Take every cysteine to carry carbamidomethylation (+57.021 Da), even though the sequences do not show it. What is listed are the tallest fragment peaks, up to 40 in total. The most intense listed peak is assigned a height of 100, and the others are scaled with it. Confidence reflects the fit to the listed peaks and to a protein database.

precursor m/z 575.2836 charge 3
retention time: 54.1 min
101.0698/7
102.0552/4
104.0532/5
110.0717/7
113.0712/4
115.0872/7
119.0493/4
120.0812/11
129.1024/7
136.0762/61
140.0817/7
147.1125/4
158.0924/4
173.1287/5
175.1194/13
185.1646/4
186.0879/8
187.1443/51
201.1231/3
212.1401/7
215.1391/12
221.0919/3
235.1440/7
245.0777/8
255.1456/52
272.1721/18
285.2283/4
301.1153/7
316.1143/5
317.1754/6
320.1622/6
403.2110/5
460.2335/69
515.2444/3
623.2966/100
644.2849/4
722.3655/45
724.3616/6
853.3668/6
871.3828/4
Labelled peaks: 175.1194 (y1); 272.1721 (y2); 403.2110 (y3); 460.2335 (y4); 623.2966 (y5); 722.3655 (y6); 215.1391 (b2); 515.2444 (b5); 644.2849 (b6); 158.0924 (y1-NH3); 255.1456 (y2-NH3); 871.3828 (b9-H2O); 187.1443 (a2); 173.1287 (internal SI-CO); 186.0879 (internal GQ); 201.1231 (internal SI); 221.0919 (internal YG); 245.0777 (internal DE); 301.1153 (internal GQD); 316.1143 (internal DEA); 320.1622 (internal VYG); 101.0698 (imm(Q)); 102.0552 (imm(E)); 104.0532 (imm(M)); 136.0762 (imm(Y))
Ranked matches: {"TIGQDEASSIVYGMPR": "99%"}
Mass error: +2.5 ppm
Intensity explained: 85%
Backbone bonds with an ion: 9 of 15
Source protein: Protein-glutamate methylesterase/protein-glutamine glutaminase (cheB, A0A0B7GRT4)
Observed mass: 1722.829 Da

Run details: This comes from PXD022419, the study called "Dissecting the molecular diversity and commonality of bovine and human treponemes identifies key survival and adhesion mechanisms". Experimental condition: material: cell pellet. The digesting enzyme was trypsin. Mass spectrometer used: Q Exactive.